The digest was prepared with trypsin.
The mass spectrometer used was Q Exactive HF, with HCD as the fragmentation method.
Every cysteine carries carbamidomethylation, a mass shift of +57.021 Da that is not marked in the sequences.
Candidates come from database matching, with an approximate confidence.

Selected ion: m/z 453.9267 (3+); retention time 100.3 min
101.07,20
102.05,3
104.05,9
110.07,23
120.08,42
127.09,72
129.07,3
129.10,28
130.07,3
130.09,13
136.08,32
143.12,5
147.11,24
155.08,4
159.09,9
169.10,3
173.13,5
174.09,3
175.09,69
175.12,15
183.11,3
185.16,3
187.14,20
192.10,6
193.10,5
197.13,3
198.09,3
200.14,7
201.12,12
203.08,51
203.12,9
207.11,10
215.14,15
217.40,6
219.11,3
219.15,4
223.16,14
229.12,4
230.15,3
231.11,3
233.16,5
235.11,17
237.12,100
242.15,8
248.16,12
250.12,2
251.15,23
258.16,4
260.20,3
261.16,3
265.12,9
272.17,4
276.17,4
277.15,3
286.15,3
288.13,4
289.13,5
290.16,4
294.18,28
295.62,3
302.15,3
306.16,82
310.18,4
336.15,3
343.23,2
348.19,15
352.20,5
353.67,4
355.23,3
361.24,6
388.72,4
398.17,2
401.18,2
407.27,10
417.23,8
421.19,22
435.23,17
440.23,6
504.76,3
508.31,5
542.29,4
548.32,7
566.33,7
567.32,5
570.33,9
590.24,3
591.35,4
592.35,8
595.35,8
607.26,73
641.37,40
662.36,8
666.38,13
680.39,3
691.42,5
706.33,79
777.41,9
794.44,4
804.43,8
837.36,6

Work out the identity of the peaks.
{"101.07": "immonium Q", "110.07": "immonium H", "120.08": "immonium F", "129.10": "y1-H2O", "130.09": "y1-NH3", "147.11": "y1", "223.16": "a2", "230.15": "y2-H2O", "248.16": "y2", "251.15": "b2", "343.23": "y3-H2O", "352.20": "b3", "361.24": "y3", "388.72": "y7-H2O 2+", "435.23": "b4-H2O", "508.31": "y4", "548.32": "b5-H2O", "566.33": "b5", "595.35": "y5", "666.38": "y6", "777.41": "y7-NH3", "794.44": "y7"}

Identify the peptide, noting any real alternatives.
{"HITTLQASFLTK": "99%"}
Apparently also in the isolation window: AMVWDMR (2+, m/z 454.71): y1 175.12, b2 203.08, b3 302.15, y2 306.16, y3 421.19, y4 607.26, y5 706.33